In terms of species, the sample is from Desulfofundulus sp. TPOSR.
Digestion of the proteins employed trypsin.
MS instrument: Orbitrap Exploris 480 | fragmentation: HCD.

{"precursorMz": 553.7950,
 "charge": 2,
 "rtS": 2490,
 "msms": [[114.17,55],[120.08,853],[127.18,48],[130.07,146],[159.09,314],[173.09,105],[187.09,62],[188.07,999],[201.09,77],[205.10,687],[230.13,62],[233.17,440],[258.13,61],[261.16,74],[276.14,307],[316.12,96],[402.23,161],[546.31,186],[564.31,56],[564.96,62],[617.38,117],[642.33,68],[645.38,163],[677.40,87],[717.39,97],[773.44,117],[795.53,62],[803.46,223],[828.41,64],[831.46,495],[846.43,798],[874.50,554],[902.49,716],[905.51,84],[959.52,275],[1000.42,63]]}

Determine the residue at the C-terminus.
Tryptophan, written W.

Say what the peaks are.
120.08  F immonium
159.09  W immonium
205.10  y1
233.17  a2
258.13  y2-H2O
261.16  b2
276.14  y2
546.31  b4
617.38  a5
645.38  b5
717.39  y5
803.46  a6
831.46  b6
846.43  y6
874.50  a7
902.49  b7
959.52  y7

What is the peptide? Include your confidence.
FLERVWAW, very high

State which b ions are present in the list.
b2, b4, b5, b6 and b7.